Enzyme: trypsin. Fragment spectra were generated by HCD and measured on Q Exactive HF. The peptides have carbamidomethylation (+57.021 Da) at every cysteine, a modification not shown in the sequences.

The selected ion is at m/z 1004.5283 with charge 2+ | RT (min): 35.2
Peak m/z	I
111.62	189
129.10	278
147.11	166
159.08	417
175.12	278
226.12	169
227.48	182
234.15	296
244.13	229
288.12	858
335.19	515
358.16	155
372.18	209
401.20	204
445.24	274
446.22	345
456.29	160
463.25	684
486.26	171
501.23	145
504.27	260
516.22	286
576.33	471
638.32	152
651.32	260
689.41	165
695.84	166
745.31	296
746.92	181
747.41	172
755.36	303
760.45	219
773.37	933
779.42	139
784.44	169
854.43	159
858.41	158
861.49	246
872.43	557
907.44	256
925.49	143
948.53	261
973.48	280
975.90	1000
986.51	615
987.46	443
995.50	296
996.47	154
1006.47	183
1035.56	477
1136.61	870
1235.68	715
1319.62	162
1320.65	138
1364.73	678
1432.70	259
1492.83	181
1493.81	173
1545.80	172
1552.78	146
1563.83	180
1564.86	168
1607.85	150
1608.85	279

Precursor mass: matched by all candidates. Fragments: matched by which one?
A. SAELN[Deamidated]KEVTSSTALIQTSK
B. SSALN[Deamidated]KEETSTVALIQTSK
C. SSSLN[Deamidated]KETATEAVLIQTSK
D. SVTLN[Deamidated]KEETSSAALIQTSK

Choose A, SAELN[Deamidated]KEVTSSTALIQTSK. Ion types: b and y; matched: 27 for A, 10 for B, 9 for C and 10 for D.

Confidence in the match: secure, 99%
Fragment annotation:
147.11  y1
234.15  y2
335.19  y3
463.25  y4
576.33  y5
689.41  y6
760.45  y7
861.49  y8
948.53  y9
1035.56  y10
1136.61  y11
1235.68  y12
1364.73  y13
1492.83  y14
746.92  y14^2+
1607.85  y15
925.49  y17^2+
159.08  b2
288.12  b3
401.20  b4
516.22  b5
773.37  b7
872.43  b8
973.48  b9
1319.62  b13
1432.70  b14
1545.80  b15
129.10  y1-18
445.24  y4-18
446.22  y4-17
755.36  b7-18
854.43  b8-18
651.32  b13-18^2+
244.13  N[Deamidated]K internal
358.16  ELN[Deamidated] internal
486.26  ELN[Deamidated]K internal
1608.85  y15 iso1